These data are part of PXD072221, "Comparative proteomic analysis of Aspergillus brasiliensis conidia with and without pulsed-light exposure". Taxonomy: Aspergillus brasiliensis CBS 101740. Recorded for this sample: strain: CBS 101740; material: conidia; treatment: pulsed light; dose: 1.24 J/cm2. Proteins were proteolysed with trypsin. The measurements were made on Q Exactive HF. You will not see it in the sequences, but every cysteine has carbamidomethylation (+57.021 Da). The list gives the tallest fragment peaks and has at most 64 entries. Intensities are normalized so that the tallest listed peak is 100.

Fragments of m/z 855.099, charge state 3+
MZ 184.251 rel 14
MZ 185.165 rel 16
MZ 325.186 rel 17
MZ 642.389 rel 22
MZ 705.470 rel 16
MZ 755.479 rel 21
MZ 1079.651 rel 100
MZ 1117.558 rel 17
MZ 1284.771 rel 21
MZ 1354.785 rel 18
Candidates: {"TGPNCYLGCSVAGFPNLLTVLGPR": "tentative, 60%"}
Annotation: 642.389 (y6); 755.479 (y7); 1079.651 (y10); 1354.785 (y13); 325.186 (PNL internal)